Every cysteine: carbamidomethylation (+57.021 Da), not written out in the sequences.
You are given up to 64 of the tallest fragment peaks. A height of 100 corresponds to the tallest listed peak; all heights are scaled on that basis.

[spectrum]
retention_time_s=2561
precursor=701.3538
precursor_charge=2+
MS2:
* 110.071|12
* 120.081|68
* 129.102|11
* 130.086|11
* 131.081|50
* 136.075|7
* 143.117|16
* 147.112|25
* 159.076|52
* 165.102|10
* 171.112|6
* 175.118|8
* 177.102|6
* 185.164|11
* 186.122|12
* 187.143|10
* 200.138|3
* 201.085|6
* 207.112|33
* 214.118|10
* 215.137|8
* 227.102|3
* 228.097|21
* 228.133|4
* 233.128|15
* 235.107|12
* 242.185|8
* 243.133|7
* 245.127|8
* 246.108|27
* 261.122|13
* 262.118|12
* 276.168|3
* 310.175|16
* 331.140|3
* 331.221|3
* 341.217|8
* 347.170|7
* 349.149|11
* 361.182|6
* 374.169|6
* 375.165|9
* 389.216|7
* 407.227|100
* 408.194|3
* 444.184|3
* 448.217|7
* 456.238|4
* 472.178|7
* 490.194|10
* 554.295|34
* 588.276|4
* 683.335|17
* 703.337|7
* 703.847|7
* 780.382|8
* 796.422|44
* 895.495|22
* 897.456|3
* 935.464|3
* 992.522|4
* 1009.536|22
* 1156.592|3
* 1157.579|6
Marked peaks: 407.227 [y3]; 120.081 [immonium F]; 159.076 [b2]; 131.081 [a2]; 796.422 [y6]; 554.295 [y4]; 207.112 [int. SF-CO]; 246.108 [b3]; 147.112 [y1]; 895.495 [y7]; 1009.536 [y8]; 228.097 [b3-H2O]; 683.335 [y5]; 310.175 [y2]; 233.128 [int. PY-CO]; 261.122 [int. PY]; 235.107 [int. SF]; 262.118 [int. FN]; 186.122 [int. NV-CO]; 129.102 [y1-H2O]; 349.149 [int. SFN]; 130.086 [y1-NH3]; 214.118 [int. NV]; 490.194 [b5-NH3]; 375.165 [b4-H2O]; 215.137 [int. IE-CO]; 245.127 [int. FP]; 389.216 [y3-H2O]; 136.075 [immonium Y]; 448.217 [int. SFNV]; 243.133 [int. IE]; 374.169 [int. EFP]; 588.276 [b6-H2O]; 1156.592 [y9]; 331.140 [int. SFN-H2O]
Assignment: SASFNVIEFPYK
ID confidence: 0.99
Share of listed intensity explained: 79%; Taxon: Homo sapiens; Precursor neutral mass: 1400.693 Da; Order not fixed by the main ion series: S1-A2

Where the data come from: In terms of species, the sample is from Homo sapiens. Experimental condition: run type: fraction series; strain: HCCLM3; material: cells; health: hepatocellular carcinoma; method: Q Exactive, data-dependent LC-MS/MS. Fragmentation used: HCD.